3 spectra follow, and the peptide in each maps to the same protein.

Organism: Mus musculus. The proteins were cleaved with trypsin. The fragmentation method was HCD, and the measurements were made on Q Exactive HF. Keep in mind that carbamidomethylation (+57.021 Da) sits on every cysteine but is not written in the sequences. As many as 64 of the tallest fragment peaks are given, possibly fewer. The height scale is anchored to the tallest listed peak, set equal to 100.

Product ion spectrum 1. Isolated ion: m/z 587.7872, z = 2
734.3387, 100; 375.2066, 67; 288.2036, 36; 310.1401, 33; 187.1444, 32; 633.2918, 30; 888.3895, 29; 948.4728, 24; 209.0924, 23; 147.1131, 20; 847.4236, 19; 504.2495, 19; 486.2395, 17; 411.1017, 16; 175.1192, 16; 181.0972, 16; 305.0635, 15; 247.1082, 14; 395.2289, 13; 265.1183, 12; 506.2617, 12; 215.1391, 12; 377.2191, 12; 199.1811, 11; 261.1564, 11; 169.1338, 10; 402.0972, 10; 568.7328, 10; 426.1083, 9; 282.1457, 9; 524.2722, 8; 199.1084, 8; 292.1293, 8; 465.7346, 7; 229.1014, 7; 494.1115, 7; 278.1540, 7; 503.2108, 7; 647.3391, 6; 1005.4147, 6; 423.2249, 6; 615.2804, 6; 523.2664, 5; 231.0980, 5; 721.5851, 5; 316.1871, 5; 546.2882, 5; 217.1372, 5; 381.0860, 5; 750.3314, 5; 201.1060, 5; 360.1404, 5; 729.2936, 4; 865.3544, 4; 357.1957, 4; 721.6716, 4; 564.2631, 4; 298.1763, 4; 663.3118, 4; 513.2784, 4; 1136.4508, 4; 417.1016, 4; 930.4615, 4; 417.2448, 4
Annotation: y1 = 147.1131 | y2 = 278.1540 | y3 = 375.2066 | y4 = 504.2495 | y5 = 633.2918 | y6 = 734.3387 | y7 = 847.4236 | y8 = 948.4728 | y9^2+ = 523.2664 | y3-H2O = 357.1957 | y4-H2O = 486.2395 | y5-H2O = 615.2804 | y8-H2O = 930.4615 | y8-H2O^2+ = 465.7346 | b2-H2O = 209.0924 | b3-H2O = 310.1401 | b4-H2O = 423.2249 | b5-H2O = 524.2722 | a2 = 199.1084 | internal TL-CO = 187.1444 | internal PM-CO = 201.1060 | internal TL = 215.1391 | internal PM = 229.1014 | internal TE = 231.0980 | internal TLT-H2O = 298.1763 | internal TLT = 316.1871 | internal TEE = 360.1404
Suggested sequence: EPTLTEEPMK (confidence 99%)

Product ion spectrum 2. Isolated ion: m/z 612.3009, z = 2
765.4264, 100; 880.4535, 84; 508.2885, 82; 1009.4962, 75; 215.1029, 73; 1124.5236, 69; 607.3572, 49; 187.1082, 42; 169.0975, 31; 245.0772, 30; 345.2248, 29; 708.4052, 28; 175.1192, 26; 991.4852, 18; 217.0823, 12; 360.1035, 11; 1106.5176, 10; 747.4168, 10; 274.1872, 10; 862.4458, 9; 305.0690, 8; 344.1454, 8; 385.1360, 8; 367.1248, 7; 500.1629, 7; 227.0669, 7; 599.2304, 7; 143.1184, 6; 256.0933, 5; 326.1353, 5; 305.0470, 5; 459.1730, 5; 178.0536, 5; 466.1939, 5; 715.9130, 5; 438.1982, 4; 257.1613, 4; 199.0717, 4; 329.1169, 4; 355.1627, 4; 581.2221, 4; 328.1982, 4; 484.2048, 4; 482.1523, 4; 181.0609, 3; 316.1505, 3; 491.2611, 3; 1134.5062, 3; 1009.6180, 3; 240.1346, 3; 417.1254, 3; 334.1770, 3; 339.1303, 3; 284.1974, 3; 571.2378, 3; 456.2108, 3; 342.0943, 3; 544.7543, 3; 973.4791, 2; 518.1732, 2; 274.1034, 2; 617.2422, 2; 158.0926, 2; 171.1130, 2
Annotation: y1 = 175.1192 | y2 = 274.1872 | y3 = 345.2248 | y4 = 508.2885 | y5 = 607.3572 | y6 = 708.4052 | y7 = 765.4264 | y8 = 880.4535 | y9 = 1009.4962 | y10 = 1124.5236 | b2 = 215.1029 | b3 = 344.1454 | b4 = 459.1730 | b6 = 617.2422 | y1-NH3 = 158.0926 | y2-NH3 = 257.1613 | y3-NH3 = 328.1982 | y4-NH3 = 491.2611 | y7-H2O = 747.4168 | y8-H2O = 862.4458 | y9-H2O = 991.4852 | y10-H2O = 1106.5176 | b3-H2O = 326.1353 | b6-H2O = 599.2304 | a2 = 187.1082 | a3 = 316.1505 | internal AV-CO = 143.1184 | internal AV = 171.1130 | internal DE-CO = 217.0823 | internal DE-H2O = 227.0669 | internal DE = 245.0772 | internal DGT-H2O = 256.0933 | internal DGT = 274.1034 | internal VYA = 334.1770 | internal DED-H2O = 342.0943 | internal DED = 360.1035 | internal DEDG = 417.1254
Suggested sequence: VDEDGTVYAVR (confidence 99%)

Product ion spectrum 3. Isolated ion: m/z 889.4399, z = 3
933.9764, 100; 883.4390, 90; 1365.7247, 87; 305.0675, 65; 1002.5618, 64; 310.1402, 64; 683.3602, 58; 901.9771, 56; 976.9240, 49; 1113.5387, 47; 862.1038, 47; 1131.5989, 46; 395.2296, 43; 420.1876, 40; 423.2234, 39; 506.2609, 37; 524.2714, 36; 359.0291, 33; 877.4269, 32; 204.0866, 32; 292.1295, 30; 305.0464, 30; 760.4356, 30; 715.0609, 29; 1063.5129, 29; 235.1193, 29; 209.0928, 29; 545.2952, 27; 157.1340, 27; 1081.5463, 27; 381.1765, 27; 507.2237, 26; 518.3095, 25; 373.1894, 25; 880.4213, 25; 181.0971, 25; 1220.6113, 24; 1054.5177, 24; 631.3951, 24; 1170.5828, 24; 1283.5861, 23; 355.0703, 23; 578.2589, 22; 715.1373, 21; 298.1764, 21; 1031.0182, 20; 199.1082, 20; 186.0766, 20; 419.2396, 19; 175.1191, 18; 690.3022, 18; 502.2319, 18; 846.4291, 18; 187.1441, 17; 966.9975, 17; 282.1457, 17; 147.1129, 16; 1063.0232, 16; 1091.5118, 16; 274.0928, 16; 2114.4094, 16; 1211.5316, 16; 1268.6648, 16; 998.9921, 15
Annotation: y1 = 175.1191 | y3 = 419.2396 | y4 = 518.3095 | y5 = 631.3951 | y6 = 760.4356 | y8 = 1002.5618 | y9 = 1131.5989 | y10 = 1268.6648 | y11 = 1365.7247 | y11^2+ = 683.3602 | y15^2+ = 933.9764 | y17^2+ = 1063.0232 | y18^2+ = 1113.5387 | y20^2+ = 1220.6113 | y21^3+ = 846.4291 | y15-CH4SO^2+ = 901.9771 | y17-CH4SO^2+ = 1031.0182 | y17-NH3^2+ = 1054.5177 | y18-CH4SO^2+ = 1081.5463 | b2-H2O = 209.0928 | b3-H2O = 310.1402 | b4-H2O = 423.2234 | b5-H2O = 524.2714 | b10-NH3^2+ = 578.2589 | b11-H2O = 1283.5861 | b15-H2O^2+ = 880.4213 | a2 = 199.1082 | precursor-H2O^3+ = 883.4390 | internal PH = 235.1193 | internal PM(+15.99)K = 373.1894 | internal EPM(+15.99)K = 502.2319
Suggested sequence: EPTLTEEPM(+15.99)KEPHEIEEIVFPR (confidence 99%)

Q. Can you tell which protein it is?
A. Cadherin-2 (Cdh2, P15116).

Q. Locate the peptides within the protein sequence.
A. VDEDGTVYAVR (81-91), EPTLTEEPMK (124-133), EPTLTEEPMKEPHEIEEIVFPR (124-145).

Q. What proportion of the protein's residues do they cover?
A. 33 of 906 residues, which is 4%.